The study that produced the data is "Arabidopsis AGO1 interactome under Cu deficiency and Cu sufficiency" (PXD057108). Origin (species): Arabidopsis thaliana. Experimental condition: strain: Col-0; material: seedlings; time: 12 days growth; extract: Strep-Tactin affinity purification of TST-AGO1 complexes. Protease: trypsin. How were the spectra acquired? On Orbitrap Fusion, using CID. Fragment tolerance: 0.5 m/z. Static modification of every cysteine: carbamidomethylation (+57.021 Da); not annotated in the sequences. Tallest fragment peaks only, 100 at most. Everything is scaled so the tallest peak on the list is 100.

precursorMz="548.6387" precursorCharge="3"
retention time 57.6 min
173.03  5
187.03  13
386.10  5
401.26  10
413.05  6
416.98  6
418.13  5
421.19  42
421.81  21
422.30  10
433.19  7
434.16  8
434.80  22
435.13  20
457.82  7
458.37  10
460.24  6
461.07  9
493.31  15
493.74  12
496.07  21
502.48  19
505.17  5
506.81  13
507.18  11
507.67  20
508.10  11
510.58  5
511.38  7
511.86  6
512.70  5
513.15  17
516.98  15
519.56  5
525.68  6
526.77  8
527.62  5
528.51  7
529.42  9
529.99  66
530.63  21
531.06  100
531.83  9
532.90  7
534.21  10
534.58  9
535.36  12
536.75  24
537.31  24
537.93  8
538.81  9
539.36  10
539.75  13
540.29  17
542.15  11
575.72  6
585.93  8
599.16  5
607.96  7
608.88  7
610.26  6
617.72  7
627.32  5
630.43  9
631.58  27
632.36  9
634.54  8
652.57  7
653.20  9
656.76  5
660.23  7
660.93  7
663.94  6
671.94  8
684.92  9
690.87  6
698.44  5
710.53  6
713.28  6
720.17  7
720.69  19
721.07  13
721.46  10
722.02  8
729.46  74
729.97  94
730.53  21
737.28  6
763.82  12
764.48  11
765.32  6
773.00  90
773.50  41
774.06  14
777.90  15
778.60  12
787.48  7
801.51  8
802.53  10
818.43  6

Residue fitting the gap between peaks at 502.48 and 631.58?
Gap of 129.10 observed, consistent with residue mass 129.04 for glutamate (E).

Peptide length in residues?
Residues: 15.

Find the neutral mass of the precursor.
It is 1642.894 Da, since (m/z − 1.00728) × 3 gives that value.

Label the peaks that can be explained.
y3 +LLR	401.26
y4 +T	502.48
y5 +E	631.58
y7 +GV	787.48
y11²⁺	607.96
y14²⁺ +SDQ	773.00
b10²⁺	507.67
b7 or y13²⁺	729.46

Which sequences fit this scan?
VSDQDLAKGVETLLR (secure)

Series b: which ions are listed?
b10.